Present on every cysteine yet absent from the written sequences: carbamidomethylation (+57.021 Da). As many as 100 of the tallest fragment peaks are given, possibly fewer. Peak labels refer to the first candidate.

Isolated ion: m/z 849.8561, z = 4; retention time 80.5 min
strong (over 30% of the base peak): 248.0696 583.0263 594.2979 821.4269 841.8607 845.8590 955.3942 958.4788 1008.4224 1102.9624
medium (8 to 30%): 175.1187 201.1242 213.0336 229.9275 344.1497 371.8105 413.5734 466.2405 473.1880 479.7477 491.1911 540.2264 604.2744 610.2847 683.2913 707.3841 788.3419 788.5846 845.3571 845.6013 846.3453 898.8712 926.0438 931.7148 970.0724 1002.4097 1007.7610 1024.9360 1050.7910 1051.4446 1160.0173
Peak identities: 175.12 -> y1 | 248.07 -> b2 | 466.24 -> y4 | 473.19 -> internal DLDE | 479.75 -> y8++ | 491.19 -> b4 | 594.30 -> y5 | 604.27 -> b5 | 610.28 -> y10++ | 707.38 -> y6 | 821.43 -> y7 | 845.36 -> precursor-H2O++++ | 845.60 -> precursor-NH3++++ | 845.86 -> precursor-NH3++++ isotope | 931.71 -> y24+++ | 955.39 -> y16++ | 958.48 -> y8 | 1007.76 -> y26+++ | 1102.96 -> y19++
Sequence: SCKDLDECALGTHNCSEAETCHNIQGSFR
Confidence: 90%
Precursor error: -2.1 ppm
Explained intensity: 59%
Backbone bonds with an ion: 13 of 28
Source protein: Fibulin-2 (Fbln2, P37889)
Protein positions: 1059-1087
Residues the ladder does not order: S1-C2, D6-L10, G11-H13, N14-E19, T20-C21, G26-F28

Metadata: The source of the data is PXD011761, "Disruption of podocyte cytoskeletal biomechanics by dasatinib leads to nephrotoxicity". The sample under study is from Mus musculus. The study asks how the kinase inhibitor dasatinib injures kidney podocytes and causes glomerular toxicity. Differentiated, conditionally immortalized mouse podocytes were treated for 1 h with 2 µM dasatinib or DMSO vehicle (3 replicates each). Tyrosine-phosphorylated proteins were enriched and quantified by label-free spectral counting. Recorded for this sample: strain: conditionally immortalized mouse podocyte line; material: differentiated podocytes (cultured cells); treatment: dasatinib; dose: 2 µM; time: 1 h treatment; extract: phosphotyrosine immunoprecipitation, in-gel trypsin digest. Digest: trypsin. MS instrument: Q Exactive.